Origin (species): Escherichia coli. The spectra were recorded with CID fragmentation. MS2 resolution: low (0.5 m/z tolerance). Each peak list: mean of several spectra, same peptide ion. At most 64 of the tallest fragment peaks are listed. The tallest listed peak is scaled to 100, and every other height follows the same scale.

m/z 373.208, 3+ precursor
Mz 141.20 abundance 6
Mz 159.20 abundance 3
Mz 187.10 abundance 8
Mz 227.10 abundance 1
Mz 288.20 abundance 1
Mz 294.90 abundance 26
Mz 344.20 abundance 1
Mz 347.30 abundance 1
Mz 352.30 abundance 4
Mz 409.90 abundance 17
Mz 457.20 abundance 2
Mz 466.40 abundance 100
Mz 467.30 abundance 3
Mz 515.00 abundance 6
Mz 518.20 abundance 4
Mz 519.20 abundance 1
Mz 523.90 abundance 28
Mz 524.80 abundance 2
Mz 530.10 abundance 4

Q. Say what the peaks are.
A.
y5^2	294.90
y6^2 +D	352.30
y7^2 +D	409.90
y8^2 +I	466.40
y9^2 +D	523.90
b2 +AD	187.10
b5 +IDD	530.10
y9-18^2	515.00
a2	159.20

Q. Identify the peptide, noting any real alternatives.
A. ADIDDLKVTK (secure)